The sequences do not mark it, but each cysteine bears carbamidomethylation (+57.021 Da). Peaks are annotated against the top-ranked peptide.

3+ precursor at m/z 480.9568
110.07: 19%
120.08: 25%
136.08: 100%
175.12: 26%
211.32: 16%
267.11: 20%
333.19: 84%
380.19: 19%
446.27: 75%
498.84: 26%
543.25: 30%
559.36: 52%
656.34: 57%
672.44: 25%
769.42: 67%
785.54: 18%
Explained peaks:
ion	m/z
y1+ +R	175.12
y3+ +TG	333.19
y4+ +L	446.27
y5+ +L	559.36
y6+ +L	672.44
b4+	543.25
b5+ +I	656.34
b6+ +I	769.42
internal EH	267.11
internal LEH	380.19
imm H	110.07
imm Y	136.08
Suggested sequence: YLEHIILLLTGR
Confidence in the match: high
Modifications: none
Elemental formula: C68H113N17O17
Error: -1.0 ppm
Intensity explained: 87%
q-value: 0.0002
Precursor neutral mass: 1439.849 Da

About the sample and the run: Proteins were digested with trypsin. Mass spectrometer: Q Exactive.